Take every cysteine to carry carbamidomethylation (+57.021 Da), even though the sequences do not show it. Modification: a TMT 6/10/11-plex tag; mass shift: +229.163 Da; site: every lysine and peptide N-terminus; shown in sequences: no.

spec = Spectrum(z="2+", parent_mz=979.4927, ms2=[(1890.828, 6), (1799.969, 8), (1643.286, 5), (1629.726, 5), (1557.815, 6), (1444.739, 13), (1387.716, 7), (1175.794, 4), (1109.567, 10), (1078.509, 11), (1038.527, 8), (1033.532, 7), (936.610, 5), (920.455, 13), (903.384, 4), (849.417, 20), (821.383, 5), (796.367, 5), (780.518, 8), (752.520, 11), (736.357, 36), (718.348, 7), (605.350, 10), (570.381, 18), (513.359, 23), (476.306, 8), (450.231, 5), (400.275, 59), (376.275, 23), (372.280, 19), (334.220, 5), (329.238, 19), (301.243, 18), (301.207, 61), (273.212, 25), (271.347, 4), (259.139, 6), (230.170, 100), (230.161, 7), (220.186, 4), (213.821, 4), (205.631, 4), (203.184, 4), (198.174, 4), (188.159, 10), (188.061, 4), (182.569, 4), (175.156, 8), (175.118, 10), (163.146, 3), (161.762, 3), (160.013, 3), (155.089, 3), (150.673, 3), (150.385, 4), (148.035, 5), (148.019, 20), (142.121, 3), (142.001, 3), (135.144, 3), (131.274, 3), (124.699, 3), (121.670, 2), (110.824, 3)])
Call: VFEEDALSW(+31.99)EDK
Estimated probability: 85%
Mods: dioxidation on W9; Calculated monoisotopic mass: 1956.9722 Da; Mass error: -0.7 ppm; Cleavages seen: 7 of 11; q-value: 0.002; Order not fixed by the main ion series: E4-D5, S8-D11
Marked peaks:
ion	m/z
whole tag	230.17
a1	301.24
b1	329.24
y1	376.28
b2	476.31
b3	605.35
y4-17	821.38
b5	849.42
b6	920.46
b7	1033.53
y6	1038.53
y7	1109.57

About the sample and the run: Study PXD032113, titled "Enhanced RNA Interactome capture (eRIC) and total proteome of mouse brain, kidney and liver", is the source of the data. The sample material stems from Mus musculus. Recorded for this sample: strain: C57BL/6J; genotype: wild type. For digestion, trypsin was used. Mass spectrometer used: Orbitrap Fusion Lumos.